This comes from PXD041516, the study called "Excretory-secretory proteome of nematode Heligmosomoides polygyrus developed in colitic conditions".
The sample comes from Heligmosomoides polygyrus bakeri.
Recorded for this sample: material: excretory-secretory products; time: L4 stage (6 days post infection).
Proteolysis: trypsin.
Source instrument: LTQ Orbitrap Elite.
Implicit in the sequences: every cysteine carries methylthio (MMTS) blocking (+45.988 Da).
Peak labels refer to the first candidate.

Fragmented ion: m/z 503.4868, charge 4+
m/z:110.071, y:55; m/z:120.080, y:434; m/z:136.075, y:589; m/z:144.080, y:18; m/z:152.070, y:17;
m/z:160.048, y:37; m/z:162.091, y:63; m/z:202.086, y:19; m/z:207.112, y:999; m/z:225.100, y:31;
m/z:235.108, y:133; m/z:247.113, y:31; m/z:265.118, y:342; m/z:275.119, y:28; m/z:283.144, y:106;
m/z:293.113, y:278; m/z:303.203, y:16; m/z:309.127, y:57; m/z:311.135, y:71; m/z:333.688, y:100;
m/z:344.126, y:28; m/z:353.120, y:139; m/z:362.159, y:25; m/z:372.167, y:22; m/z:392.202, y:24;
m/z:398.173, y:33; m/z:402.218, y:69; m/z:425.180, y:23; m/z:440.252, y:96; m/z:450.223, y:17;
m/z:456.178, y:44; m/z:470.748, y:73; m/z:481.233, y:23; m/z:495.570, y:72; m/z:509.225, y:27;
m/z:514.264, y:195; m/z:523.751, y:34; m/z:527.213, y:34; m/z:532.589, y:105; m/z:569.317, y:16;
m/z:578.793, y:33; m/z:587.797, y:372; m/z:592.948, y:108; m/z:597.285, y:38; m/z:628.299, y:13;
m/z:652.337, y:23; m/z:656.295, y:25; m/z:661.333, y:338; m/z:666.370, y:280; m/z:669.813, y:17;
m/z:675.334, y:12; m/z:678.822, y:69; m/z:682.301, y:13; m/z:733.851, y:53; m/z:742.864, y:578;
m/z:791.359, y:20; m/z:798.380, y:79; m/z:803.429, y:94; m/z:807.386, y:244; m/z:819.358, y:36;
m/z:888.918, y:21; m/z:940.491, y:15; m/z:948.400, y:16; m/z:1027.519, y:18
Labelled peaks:
569.317 → y4
666.370 → y5 +P
333.688 → y5++
803.429 → y6 +H
402.218 → y6++
940.491 → y7 +H
470.748 → y7++
1027.519 → y8 +S
514.264 → y8++
587.797 → y9++ +F
392.202 → y9+++
661.333 → y10++ +F
742.864 → y11++ +Y
807.386 → y12++ +E
888.918 → y13++ +Y
592.948 → y13+++
235.108 → b2 +SF
398.173 → b3 +Y
527.213 → b4 +E
578.793 → y9-H2O++
798.380 → y12-H2O++
207.112 → a2
225.100 → int. SH
265.118 → int. YE-CO
293.113 → int. YE
362.159 → int. SHH
372.167 → int. FSH
456.178 → int. YEY
509.225 → int. FSHH
110.071 → H immonium
120.080 → F immonium
136.075 → Y immonium
Proposed sequence: SFYEYFFSHHPEHRK
Probability: 0.99
Mods: none
Chemical formula: C96H123N25O24
Monoisotopic mass: 2009.9173 Da
Cleavages seen: 10 of 14
Protein: Myoglobin-1 (myb-1, G3C8V8)
Taxon: Heligmosomoides polygyrus
Order taken from the database: S1-F2, E12-K15